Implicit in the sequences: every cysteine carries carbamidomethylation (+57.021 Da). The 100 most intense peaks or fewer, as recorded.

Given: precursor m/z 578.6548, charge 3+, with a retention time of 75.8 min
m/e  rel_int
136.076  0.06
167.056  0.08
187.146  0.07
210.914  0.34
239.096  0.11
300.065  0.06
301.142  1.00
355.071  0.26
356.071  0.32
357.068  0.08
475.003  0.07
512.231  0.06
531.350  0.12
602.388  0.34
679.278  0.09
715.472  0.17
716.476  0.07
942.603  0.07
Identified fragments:
  136.076 imm(Y)
  187.146 y3 2+
  531.350 y5
  602.388 y6
  679.278 b6
  715.472 y7
  716.476 y7 isotope
  942.603 y10
Candidate sequences:
- QNEGSYLGGLLAASLLK [90%]
Modifications: none
Precursor error: +3.8 ppm
Explained intensity: 29%
Bonds covered: 6 of 16
Source protein: Lipoprotein, Bmp family (BruAb2_0010, Q57A71)
Protein's organism: Brucella abortus
Precursor neutral mass: 1732.943 Da
Order not fixed by the main ion series: Q1-Y6, G8-L10, A13-S14, L15-K17

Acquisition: The analysed material came from Brucella abortus. Recorded for this sample: strain: 104-M; material: cells. Digestion protease: trypsin. MS instrument: Q Exactive.